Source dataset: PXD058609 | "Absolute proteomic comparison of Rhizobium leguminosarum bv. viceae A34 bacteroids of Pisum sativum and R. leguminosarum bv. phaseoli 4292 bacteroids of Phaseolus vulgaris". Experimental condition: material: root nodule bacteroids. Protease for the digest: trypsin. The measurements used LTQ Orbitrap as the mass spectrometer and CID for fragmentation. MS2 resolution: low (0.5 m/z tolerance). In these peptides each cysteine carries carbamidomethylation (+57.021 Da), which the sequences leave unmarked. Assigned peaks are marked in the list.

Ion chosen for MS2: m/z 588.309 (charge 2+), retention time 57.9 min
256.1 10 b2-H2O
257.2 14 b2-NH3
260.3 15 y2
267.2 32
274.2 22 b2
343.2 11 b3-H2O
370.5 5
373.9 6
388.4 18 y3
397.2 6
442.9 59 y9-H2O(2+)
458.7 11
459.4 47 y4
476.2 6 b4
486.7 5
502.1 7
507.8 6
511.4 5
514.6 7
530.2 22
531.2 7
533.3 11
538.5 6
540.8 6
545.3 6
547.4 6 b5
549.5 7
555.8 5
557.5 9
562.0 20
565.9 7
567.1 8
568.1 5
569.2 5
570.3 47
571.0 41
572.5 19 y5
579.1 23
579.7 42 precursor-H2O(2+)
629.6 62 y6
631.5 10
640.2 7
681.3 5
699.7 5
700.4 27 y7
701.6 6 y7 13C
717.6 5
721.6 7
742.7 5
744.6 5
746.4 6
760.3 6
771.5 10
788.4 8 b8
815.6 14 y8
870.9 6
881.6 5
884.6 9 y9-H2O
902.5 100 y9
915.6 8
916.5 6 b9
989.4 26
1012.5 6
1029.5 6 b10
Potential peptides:
#1 WSSDAGLAQLK | 99%
Calculated mass: 1174.5982 Da
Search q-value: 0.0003
Observed mass: 1174.603 Da
Residues whose order the peaks leave open: W1-S2